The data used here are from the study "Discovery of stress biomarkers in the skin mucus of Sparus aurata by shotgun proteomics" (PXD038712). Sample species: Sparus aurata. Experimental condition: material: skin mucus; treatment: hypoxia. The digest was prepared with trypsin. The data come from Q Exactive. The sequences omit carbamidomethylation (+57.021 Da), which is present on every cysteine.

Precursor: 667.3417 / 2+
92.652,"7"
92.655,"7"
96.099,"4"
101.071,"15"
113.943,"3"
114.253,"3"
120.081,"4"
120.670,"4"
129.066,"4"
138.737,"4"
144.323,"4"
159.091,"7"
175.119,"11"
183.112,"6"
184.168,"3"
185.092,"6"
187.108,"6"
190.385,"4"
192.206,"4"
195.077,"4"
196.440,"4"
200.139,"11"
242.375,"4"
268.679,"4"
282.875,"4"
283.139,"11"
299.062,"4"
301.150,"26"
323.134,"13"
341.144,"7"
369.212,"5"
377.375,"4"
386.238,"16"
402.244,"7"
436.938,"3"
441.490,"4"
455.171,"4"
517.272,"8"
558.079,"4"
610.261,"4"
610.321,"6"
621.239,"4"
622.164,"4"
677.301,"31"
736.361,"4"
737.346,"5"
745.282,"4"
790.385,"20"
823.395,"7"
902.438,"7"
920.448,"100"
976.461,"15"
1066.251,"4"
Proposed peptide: VSNIPSTMSLER
P(correct): 0.99
Mods: none | Chemical formula: C55H96N16O20S | Matched intensity: 39% | Bond coverage: 6 of 11 | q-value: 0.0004 | Protein: N-myc-interactor-like (nmi, A0A671VCG4) | Location: 229-240 | Organism: Sparus aurata
Peak identities:
92.652,"7" (?)
92.655,"7" (?)
96.099,"4" (?)
101.071,"15" (?)
113.943,"3" (?)
114.253,"3" (?)
120.081,"4" (?)
120.670,"4" (?)
129.066,"4" (?)
138.737,"4" (?)
144.323,"4" (?)
159.091,"7" (?)
175.119,"11" (y1)
183.112,"6" (?)
184.168,"3" (?)
185.092,"6" (?)
187.108,"6" (b2)
190.385,"4" (?)
192.206,"4" (?)
195.077,"4" (?)
196.440,"4" (?)
200.139,"11" (?)
242.375,"4" (?)
268.679,"4" (?)
282.875,"4" (?)
283.139,"11" (b3-H2O)
299.062,"4" (?)
301.150,"26" (b3)
323.134,"13" (?)
341.144,"7" (?)
369.212,"5" (?)
377.375,"4" (?)
386.238,"16" (?)
402.244,"7" (?)
436.938,"3" (?)
441.490,"4" (?)
455.171,"4" (?)
517.272,"8" (y9++)
558.079,"4" (?)
610.261,"4" (?)
610.321,"6" (?)
621.239,"4" (?)
622.164,"4" (?)
677.301,"31" (?)
736.361,"4" (y6)
737.346,"5" (?)
745.282,"4" (?)
790.385,"20" (?)
823.395,"7" (y7)
902.438,"7" (y8-H2O)
920.448,"100" (y8)
976.461,"15" (?)
1066.251,"4" (?)
Likely co-fragmented peptide: ETQWICDQVR, 2+, precursor 667.81. Ions: y3 = 402.244, y5 = 677.301, y6 = 790.385, y7 = 976.461